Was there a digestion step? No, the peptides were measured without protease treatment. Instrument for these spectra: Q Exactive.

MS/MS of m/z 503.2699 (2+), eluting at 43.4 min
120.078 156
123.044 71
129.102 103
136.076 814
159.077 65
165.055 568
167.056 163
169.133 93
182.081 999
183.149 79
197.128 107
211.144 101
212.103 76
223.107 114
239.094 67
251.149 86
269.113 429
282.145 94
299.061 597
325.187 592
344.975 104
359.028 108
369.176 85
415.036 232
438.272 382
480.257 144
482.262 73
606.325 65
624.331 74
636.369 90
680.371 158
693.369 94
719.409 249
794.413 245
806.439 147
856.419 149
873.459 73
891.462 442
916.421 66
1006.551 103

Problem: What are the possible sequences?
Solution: IPVQPTTSY
Match confidence: very strong, 99%

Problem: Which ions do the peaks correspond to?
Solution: 136.076 imm(Y), 182.081 y1, 183.149 a2, 211.144 b2, 269.113 y2, 325.187 int PVQ, 438.272 b4, 624.331 int PVQPTT, 636.369 b6, 719.409 b7-H2O, 806.439 b8-H2O

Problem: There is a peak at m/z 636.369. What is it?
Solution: Identity of m/z 636.369: b6 - the first 6 residues (IPVQPT), charge 1+.